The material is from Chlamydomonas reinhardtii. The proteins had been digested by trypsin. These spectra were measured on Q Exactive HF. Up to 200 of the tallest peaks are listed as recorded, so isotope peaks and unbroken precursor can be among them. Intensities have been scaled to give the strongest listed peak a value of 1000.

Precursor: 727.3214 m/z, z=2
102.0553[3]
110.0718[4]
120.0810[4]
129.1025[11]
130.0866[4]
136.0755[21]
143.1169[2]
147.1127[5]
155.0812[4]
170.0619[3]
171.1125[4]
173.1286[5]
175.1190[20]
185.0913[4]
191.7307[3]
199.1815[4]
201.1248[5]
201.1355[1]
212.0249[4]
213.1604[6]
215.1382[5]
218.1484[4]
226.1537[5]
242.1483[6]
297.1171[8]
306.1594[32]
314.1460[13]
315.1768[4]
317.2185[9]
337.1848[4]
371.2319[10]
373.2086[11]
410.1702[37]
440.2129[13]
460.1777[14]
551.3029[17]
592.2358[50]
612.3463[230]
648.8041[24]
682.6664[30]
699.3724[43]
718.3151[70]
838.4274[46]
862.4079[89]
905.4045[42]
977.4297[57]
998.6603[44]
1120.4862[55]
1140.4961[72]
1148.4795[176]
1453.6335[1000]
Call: [Formyl]-ERYDEIANEMR
Reliability: 80%
Observed mass: 1452.628 Da
Identified fragments: 102.0553 immonium E, 136.0755 immonium Y, 175.1190 y1, 297.1171 b2-NH3, 306.1594 y2, 314.1460 b2, 460.1777 b3-NH3, 592.2358 b4, 648.8041 y10^2, 718.3151 prec-H2O^2, 862.4079 y7, 905.4045 b7, 977.4297 y8, 1120.4862 a9, 1140.4961 y9, 1148.4795 b9, 1453.6335 prec